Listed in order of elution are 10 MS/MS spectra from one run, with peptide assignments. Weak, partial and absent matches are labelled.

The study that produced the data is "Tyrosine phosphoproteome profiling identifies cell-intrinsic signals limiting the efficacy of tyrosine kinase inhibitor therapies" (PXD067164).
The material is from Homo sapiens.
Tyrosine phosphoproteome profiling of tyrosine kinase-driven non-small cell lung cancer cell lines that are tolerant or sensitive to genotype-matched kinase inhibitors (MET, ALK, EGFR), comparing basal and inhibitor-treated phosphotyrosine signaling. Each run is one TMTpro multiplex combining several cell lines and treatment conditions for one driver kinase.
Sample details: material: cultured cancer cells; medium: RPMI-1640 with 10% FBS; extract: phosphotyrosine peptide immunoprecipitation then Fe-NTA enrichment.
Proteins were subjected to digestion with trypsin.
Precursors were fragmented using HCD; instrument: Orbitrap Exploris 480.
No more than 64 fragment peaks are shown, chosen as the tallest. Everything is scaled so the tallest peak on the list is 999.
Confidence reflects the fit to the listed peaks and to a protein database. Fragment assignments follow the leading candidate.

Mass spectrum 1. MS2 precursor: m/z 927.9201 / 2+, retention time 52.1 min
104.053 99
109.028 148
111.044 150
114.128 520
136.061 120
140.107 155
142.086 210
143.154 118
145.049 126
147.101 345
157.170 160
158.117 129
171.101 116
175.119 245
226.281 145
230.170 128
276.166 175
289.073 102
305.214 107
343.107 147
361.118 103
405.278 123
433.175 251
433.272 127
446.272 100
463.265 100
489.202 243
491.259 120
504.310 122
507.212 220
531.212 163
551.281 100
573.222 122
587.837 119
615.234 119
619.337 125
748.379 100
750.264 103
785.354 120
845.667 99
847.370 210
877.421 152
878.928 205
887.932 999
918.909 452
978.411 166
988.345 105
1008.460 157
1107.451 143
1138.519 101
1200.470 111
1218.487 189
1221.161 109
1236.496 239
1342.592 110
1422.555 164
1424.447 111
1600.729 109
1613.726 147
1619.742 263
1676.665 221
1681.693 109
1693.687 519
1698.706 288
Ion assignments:
| m/z | ion |
|---|---|
| 175.12 | y1 +R |
| 276.17 | y2 +T |
| 446.27 | y4 +VA |
| 847.37 | y7 +TGY(ph) |
| 978.41 | y8 +M |
| 1107.45 | y9 +E |
| 1236.50 | y10 +E |
| 1422.56 | y12 +AD |
| 433.27 | b1 +(tmtpro)-Q |
| 504.31 | b2 +A |
| 619.34 | b3 +D |
| 748.38 | b4 +E |
| 877.42 | b5 +E |
| 1008.46 | b6 +M |
| 1218.49 | y10-H2O |
| 405.28 | a1 |
| 878.93 | parent-H3PO4²⁺ |
| 918.91 | parent-H2O²⁺ |
| 104.05 | imm M |
| 305.21 | whole tag |
Assignment: (tmtpro)-QADEEMTGY(ph)VATR
Match confidence: confident
Not ruled out: none
Modifications: a TMTpro tag on the N-terminus and phosphorylation on Y9 | Elemental formula: C68[13C]7H121N18[15N]2O30PS | Theoretical neutral mass: 1853.8191 Da | Protein match: Mitogen-activated protein kinase 11 (MAPK11, Q15759) | Location: 174-186 | Protein's organism: Homo sapiens

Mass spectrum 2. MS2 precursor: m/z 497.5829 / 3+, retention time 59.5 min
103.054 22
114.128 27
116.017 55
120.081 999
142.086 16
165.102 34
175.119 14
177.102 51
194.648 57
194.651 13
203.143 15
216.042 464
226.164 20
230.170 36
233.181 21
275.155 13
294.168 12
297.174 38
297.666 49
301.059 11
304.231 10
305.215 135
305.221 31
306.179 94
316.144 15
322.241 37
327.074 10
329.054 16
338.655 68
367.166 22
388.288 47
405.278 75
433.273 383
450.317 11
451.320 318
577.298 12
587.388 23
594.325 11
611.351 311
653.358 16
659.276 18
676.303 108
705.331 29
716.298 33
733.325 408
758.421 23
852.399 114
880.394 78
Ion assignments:
| m/z | ion |
|---|---|
| 175.12 | y1 +R |
| 433.27 | b1 +(tmtpro)-Q |
| 676.30 | b2 +Y(ph) |
| 659.28 | b2-NH3 |
| 405.28 | a1 |
| 216.04 | imm Y(ph) |
| 305.22 | whole tag |
Assignment: (tmtpro)-QY(ph)NLQERR
Match confidence: leaning
Not ruled out: none

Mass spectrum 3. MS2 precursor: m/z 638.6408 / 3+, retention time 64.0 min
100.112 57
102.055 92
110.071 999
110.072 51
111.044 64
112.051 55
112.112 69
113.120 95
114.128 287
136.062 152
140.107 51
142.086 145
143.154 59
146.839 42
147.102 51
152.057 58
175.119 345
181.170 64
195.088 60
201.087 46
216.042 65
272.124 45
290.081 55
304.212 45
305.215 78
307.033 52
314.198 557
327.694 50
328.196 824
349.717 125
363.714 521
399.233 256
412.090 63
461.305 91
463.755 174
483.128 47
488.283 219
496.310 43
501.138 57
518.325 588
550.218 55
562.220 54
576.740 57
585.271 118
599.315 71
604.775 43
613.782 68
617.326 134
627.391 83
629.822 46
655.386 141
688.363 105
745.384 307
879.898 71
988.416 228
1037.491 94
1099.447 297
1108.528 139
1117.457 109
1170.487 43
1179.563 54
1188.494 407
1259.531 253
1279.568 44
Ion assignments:
| m/z | ion |
|---|---|
| 175.12 | y1 +R |
| 488.28 | y4 +ALE |
| 617.33 | y5 +E |
| 688.36 | y6 +A |
| 745.38 | y7 +G |
| 988.42 | y8 +Y(ph) |
| 1117.46 | y9 +E |
| 1188.49 | y10 +A |
| 1259.53 | y11 +A |
| 461.31 | b2 +(tmtpro)-VG |
| 518.33 | b3 +G |
| 655.39 | b4 +H |
| 328.20 | b4²⁺ |
| 363.71 | b5²⁺ +A |
| 399.23 | b6²⁺ +A |
| 463.76 | b7²⁺ +E |
| 585.27 | b8²⁺ +Y(ph) |
| 613.78 | b9²⁺ +G |
| 599.32 | y5-H2O |
| 1099.45 | y9-H2O |
| 1170.49 | y10-H2O |
| 604.78 | b9-H2O²⁺ |
| 1279.57 | b10-H2O |
| 627.39 | a4 |
| 195.09 | internal-GH |
| 201.09 | internal-AE |
| 272.12 | internal-AAE |
| 501.14 | internal-AEY(ph)G |
| 102.06 | imm E |
| 110.07 | imm H |
| 216.04 | imm Y(ph) |
| 305.22 | whole tag |
Assignment: (tmtpro)-VGGHAAEY(ph)GAEALER
Match confidence: confident
Not ruled out: none
Modifications: a TMTpro tag on the N-terminus and phosphorylation on Y8 | Elemental formula: C73[13C]7H126N21[15N]2O29P | Theoretical neutral mass: 1912.9005 Da | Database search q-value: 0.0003 | Protein match: Hemoglobin subunit alpha (HBA, P01966) | Location: 18-32 | Protein's organism: Bos taurus

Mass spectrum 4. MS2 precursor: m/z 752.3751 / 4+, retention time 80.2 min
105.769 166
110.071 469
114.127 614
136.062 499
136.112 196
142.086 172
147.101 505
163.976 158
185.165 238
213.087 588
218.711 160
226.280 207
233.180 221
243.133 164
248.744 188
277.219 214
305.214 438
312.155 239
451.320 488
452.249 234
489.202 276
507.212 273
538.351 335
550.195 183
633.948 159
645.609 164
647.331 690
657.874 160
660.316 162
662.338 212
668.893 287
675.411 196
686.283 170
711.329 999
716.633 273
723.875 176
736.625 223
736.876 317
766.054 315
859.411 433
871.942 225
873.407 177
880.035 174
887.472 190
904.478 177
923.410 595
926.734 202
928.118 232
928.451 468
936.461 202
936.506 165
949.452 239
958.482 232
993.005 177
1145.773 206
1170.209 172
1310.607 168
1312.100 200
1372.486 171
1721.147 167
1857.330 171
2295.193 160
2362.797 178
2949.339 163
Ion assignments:
| m/z | ion |
|---|---|
| 451.32 | y1 +K(tmtpro) |
| 538.35 | y2 +S |
| 675.41 | y3 +H |
| 904.48 | y5 +ND |
| 668.89 | y6²⁺ +K(tmtpro) |
| 871.94 | y8²⁺ +Y(ph)Y |
| 936.46 | y9²⁺ +E |
| 993.01 | y10²⁺ +L |
| 662.34 | y10³⁺ |
| 766.05 | y13³⁺ +PDV |
| 452.25 | b1 +(tmtpro)-M(ox) |
| 711.33 | b4 +SGD |
| 923.41 | b6 +PD |
| 647.33 | b4-CH4SO |
| 859.41 | b6-CH4SO |
| 958.48 | b7-CH4SO |
| 312.16 | internal-PDV |
| 110.07 | imm H |
| 305.21 | whole tag |
Assignment: (tmtpro)-M(ox)SGDPDVLEY(ph)YK(tmtpro)NDHSK(tmtpro)
Match confidence: tentative
Not ruled out: (tmtpro)-M(ox)SGDPDVLEYY(ph)K(tmtpro)NDHSK(tmtpro) [tentative]
Protein match: GRB2-associated-binding protein 2 (GAB2, Q9UQC2) | Location: 39-55 | Protein's organism: Homo sapiens

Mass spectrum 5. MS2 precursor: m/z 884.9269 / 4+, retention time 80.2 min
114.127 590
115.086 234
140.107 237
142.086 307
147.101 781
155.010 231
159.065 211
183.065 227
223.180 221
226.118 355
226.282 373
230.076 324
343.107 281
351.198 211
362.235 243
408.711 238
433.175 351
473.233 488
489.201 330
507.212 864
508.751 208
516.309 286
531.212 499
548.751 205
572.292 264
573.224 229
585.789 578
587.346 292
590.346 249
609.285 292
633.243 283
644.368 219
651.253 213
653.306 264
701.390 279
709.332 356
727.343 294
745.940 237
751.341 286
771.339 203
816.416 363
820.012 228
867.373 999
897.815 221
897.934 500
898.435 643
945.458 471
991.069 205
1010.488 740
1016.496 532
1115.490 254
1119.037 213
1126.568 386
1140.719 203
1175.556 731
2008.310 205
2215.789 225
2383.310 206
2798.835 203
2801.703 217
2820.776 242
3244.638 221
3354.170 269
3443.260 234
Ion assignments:
| m/z | ion |
|---|---|
| 897.93 | y11²⁺ |
| 1010.49 | y13²⁺ +PQ |
| 362.24 | b1 +(tmtpro)-G |
| 516.31 | b3 +PG |
| 587.35 | b4 +A |
| 644.37 | b5 +G |
| 701.39 | b6 +G |
| 816.42 | b7 +D |
| 945.46 | b8 +E |
| 1016.50 | b9 +A |
| 898.44 | y11²⁺ M+1 |
Assignment: (tmtpro)-GPGAGGDEATAGGGSAPQPPRLEYY(ph)ESEK(tmtpro)
Match confidence: tentative
Not ruled out: (tmtpro)-GPGAGGDEATAGGGSAPQPPRLEY(ph)YESEK(tmtpro) [doubtful]
Protein match: Insulin receptor substrate 2 (IRS2, Q9Y4H2) | Location: 52-80 | Protein's organism: Homo sapiens

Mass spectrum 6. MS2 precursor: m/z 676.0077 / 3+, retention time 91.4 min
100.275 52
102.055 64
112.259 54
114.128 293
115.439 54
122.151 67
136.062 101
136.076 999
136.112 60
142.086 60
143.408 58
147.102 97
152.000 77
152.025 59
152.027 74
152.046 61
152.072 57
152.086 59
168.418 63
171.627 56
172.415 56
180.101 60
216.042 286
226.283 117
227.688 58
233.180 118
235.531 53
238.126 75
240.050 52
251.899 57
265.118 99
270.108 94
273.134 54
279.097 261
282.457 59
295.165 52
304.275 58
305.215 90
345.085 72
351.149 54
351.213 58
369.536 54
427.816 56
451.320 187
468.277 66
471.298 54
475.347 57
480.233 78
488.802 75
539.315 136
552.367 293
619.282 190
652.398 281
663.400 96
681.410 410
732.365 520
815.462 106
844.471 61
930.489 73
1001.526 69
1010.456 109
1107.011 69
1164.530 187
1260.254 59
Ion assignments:
| m/z | ion |
|---|---|
| 451.32 | y1 +K(tmtpro) |
| 552.37 | y2 +T |
| 681.41 | y3 +E |
| 468.28 | b1 +(tmtpro)-Y |
| 539.32 | b2 +A |
| 652.40 | b3 +L |
| 815.46 | b4 +Y |
| 930.49 | b5 +D |
| 1001.53 | b6 +A |
| 663.40 | y3-H2O |
| 102.06 | imm E |
| 136.08 | imm Y |
| 216.04 | imm Y(ph) |
| 305.22 | whole tag |
Assignment: (tmtpro)-YALYDATY(ph)ETK(tmtpro)
Match confidence: tentative
Not ruled out: (tmtpro)-YALYDAT(ph)YETK(tmtpro) [doubtful]; (tmtpro)-YALY(ph)DATYETK(tmtpro) [doubtful]

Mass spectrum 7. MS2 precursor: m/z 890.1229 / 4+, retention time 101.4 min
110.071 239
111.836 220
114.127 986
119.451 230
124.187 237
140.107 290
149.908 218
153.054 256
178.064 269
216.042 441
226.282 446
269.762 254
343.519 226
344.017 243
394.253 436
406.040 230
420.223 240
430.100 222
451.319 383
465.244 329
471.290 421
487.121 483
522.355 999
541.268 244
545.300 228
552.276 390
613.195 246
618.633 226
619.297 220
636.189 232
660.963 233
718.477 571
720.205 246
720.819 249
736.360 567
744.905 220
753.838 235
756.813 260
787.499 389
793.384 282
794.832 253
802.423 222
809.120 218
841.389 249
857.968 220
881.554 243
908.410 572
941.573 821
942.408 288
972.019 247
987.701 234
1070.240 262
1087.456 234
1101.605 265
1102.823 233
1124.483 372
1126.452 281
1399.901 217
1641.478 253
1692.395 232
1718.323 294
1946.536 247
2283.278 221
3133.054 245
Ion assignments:
| m/z | ion |
|---|---|
| 451.32 | y1 +K(tmtpro) |
| 522.36 | y2 +A |
| 718.48 | y4 +PV |
| 465.24 | b1 +(tmtpro)-C(cam) |
| 552.28 | b2 +S |
| 736.36 | b4 +PS |
| 793.38 | b5 +G |
| 908.41 | b6 +D |
| 1124.48 | b8 +SE |
| 787.50 | y5-H3PO4 |
| 394.25 | y5-H3PO4²⁺ |
| 941.57 | y7-H3PO4 |
| 471.29 | y7-H3PO4²⁺ |
| 1101.61 | y8-H3PO4 |
| 430.10 | internal-GEY(ph) |
| 487.12 | internal-GGEY(ph) |
| 216.04 | imm Y(ph) |
Assignment: (tmtpro)-C(cam)SPSGDSEGGEY(ph)C(cam)SILDC(cam)C(cam)PGS(ph)PVAK(tmtpro)
Match confidence: leaning
Not ruled out: (tmtpro)-C(cam)SPSGDSEGGEYC(cam)S(ph)ILDC(cam)C(cam)PGS(ph)PVAK(tmtpro) [doubtful]
Protein match: Inactive tyrosine-protein kinase PRAG1 (PRAG1, Q86YV5) | Location: 242-267 | Protein's organism: Homo sapiens

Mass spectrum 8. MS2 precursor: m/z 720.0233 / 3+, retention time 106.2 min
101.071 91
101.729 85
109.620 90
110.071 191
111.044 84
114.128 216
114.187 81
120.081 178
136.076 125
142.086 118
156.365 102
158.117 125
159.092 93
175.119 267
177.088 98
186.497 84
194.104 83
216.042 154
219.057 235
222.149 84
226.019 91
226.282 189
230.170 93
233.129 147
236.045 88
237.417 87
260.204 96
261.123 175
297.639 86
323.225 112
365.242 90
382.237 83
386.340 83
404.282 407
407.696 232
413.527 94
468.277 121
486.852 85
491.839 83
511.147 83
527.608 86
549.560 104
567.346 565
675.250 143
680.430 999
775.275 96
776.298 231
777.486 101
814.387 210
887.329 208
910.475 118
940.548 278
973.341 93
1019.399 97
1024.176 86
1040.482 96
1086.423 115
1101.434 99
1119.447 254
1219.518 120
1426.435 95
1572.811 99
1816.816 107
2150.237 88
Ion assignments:
| m/z | ion |
|---|---|
| 175.12 | y1 +R |
| 675.25 | y4 +Y(ph)QE |
| 776.30 | y5 +T |
| 1119.45 | y8 +TNQ |
| 404.28 | b1 +(tmtpro)-V |
| 567.35 | b2 +Y |
| 680.43 | b3 +L |
| 777.49 | b4 +P |
| 940.55 | b5 +Y |
| 887.33 | y6-NH3 |
| 1101.43 | y8-H2O |
| 101.07 | imm Q |
| 136.08 | imm Y |
| 216.04 | imm Y(ph) |
Assignment: (tmtpro)-VYLPYVTNQTY(ph)QER
Match confidence: confident
Not ruled out: none
Modifications: a TMTpro tag on the N-terminus and phosphorylation on Y11 | Elemental formula: C89[13C]7H146N21[15N]2O31P | Theoretical neutral mass: 2157.0468 Da | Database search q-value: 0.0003 | Protein match: Rho guanine nucleotide exchange factor 5 (ARHGEF5, Q12774) | Location: 1263-1276 | Protein's organism: Homo sapiens

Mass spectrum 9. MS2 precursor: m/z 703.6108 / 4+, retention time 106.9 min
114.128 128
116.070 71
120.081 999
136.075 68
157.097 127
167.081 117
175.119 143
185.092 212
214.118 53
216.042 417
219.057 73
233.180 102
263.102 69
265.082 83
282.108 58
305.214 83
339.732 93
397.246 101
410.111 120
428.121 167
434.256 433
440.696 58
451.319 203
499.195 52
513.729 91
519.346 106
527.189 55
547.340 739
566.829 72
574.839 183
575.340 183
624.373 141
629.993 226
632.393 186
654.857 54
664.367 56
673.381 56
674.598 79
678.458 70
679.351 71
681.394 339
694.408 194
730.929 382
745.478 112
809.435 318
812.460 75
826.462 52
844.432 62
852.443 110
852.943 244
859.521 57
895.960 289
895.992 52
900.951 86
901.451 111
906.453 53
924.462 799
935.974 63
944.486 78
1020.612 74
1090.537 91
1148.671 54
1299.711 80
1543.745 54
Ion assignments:
| m/z | ion |
|---|---|
| 175.12 | y1 +R |
| 678.46 | y3 +K(tmtpro)A |
| 339.73 | y3²⁺ |
| 397.25 | y4²⁺ +D |
| 1020.61 | y6 +NL |
| 1148.67 | y7 +Q |
| 574.84 | y7²⁺ |
| 624.37 | y8²⁺ +V |
| 681.39 | y9²⁺ +N |
| 730.93 | y10²⁺ +V |
| 852.44 | y11²⁺ +Y(ph) |
| 895.96 | y12²⁺ +S |
| 944.49 | y13²⁺ +P |
| 629.99 | y13³⁺ |
| 434.26 | b1 +(tmtpro)-E |
| 547.34 | b2 +L |
| 694.41 | b3 +F |
| 809.44 | b4 +D |
| 924.46 | b5 +D |
| 935.97 | y13-NH3²⁺ |
| 906.45 | b5-H2O |
| 1090.54 | b7-H2O |
| 519.35 | a2 |
| 157.10 | internal-PS-CO |
| 167.08 | internal-PS-H2O |
| 185.09 | internal-PS |
| 214.12 | internal-VN |
| 263.10 | internal-FD |
| 410.11 | internal-PSY(ph)-H2O |
| 428.12 | internal-PSY(ph) |
| 527.19 | internal-PSY(ph)V |
| 120.08 | imm F |
| 136.08 | imm Y |
| 216.04 | imm Y(ph) |
| 305.21 | whole tag |
| 575.34 | y7²⁺ M+1 |
Assignment: (tmtpro)-ELFDDPSY(ph)VNVQNLDK(tmtpro)AR
Match confidence: fairly confident
Not ruled out: none
Modifications: a TMTpro tag on the N-terminus, phosphorylation on Y8 and a TMTpro tag on K16 | Elemental formula: C109[13C]14H194N27[15N]4O41P | Theoretical neutral mass: 2810.4137 Da | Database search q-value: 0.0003 | Protein match: SHC-transforming protein 1 (SHC1, P29353) | Location: 420-437 | Protein's organism: Homo sapiens

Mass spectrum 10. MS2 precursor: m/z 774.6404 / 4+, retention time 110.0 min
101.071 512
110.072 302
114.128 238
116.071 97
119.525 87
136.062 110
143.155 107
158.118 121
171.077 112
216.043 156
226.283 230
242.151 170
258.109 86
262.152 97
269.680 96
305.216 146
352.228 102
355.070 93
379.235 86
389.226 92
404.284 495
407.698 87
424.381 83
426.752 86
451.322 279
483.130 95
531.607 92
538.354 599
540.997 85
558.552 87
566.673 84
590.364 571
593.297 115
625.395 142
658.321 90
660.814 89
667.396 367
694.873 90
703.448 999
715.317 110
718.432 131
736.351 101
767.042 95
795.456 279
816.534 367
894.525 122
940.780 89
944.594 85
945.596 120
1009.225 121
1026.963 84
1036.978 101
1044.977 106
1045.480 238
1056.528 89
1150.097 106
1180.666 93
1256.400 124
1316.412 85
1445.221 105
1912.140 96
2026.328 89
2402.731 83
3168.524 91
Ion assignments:
| m/z | ion |
|---|---|
| 451.32 | y1 +K(tmtpro) |
| 538.35 | y2 +S |
| 269.68 | y2²⁺ |
| 667.40 | y3 +E |
| 795.46 | y4 +Q |
| 894.53 | y5 +V |
| 694.87 | y9²⁺ |
| 404.28 | b1 +(tmtpro)-V |
| 590.36 | b2 +W |
| 703.45 | b3 +L |
| 816.53 | b4 +L |
| 944.59 | b5 +Q |
| 1044.98 | b14²⁺ |
| 389.23 | y4-H2O²⁺ |
| 242.15 | internal-LQ |
| 258.11 | internal-QE |
| 101.07 | imm Q |
| 110.07 | imm H |
| 216.04 | imm Y(ph) |
| 305.22 | whole tag |
| 1045.48 | b14²⁺ M+1 |
Assignment: (tmtpro)-VWLLQQY(ph)SGM(ox)THEDIVQESK(tmtpro)
Match confidence: fairly confident
Not ruled out: (tmtpro)-VWLLQQYS(ph)GM(ox)THEDIVQESK(tmtpro) [doubtful]; (tmtpro)-VWLLQQYSGM(ox)T(ph)HEDIVQESK(tmtpro) [doubtful]
Modifications: a TMTpro tag on the N-terminus, phosphorylation on Y7, oxidation on M10 and a TMTpro tag on K20 | Elemental formula: C122[13C]14H214N29[15N]4O44PS | Theoretical neutral mass: 3094.5332 Da | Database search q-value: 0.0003 | Protein match: Zinc finger CCCH domain-containing protein 7B (ZC3H7B, Q9UGR2) | Location: 642-661 | Protein's organism: Homo sapiens